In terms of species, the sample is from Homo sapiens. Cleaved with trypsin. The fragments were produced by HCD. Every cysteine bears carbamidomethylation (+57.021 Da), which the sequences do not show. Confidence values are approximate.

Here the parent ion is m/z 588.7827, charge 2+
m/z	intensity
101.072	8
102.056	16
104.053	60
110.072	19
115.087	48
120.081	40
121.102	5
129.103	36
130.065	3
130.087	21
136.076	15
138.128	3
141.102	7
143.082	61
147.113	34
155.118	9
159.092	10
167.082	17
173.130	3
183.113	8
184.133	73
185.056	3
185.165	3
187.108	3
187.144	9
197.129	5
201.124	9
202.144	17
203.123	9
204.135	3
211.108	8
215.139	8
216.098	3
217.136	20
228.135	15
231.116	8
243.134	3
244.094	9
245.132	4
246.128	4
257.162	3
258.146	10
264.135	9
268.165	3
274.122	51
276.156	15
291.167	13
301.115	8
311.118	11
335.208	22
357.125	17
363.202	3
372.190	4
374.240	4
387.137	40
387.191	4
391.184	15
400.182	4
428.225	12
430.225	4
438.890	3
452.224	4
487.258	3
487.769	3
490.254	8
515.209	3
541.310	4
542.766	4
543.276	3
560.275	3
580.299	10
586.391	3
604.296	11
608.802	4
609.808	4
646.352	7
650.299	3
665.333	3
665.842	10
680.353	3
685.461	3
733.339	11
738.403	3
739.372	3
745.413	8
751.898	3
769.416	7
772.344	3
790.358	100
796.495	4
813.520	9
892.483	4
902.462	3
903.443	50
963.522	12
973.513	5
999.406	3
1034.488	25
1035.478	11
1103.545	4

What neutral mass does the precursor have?
The m/z less the proton mass (1.00728), all multiplied by 2, is 1175.551 Da.

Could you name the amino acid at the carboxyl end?
Lysine, i.e. K.

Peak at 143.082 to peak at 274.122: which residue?
The gap amounts to 131.040; the matching residue is methionine (M) at residue mass 131.040.

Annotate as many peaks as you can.
102.056  Imm-E
104.053  Imm-M
115.087  a1
129.103  y1-H2O
130.087  y1-NH3
143.082  b1
147.113  y1
216.098  int. EN-CO
217.136  int. MI-CO
244.094  int. EN
245.132  int. MI
246.128  a2
258.146  y2-H2O
274.122  b2
276.156  y2
301.115  int. GEN
391.184  y3
400.182  int. GENV
452.224  y8++
490.254  y4
604.296  y5
733.339  y6
772.344  y7-H2O
790.358  y7
903.443  y8
1034.488  y9

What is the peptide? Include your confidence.
(carb)-VMIGENVDEK (99%)

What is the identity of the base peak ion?
It is y7 at m/z 790.358: the last 7 residues (GENVDEK), charge 1+.

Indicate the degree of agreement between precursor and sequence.
The calculated value is m/z 588.7819, and the resulting error is +1.4 ppm.

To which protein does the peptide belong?
Carbamoyl-phosphate synthase [ammonia], mitochondrial (CPS1, P31327), residues 1282 to 1291.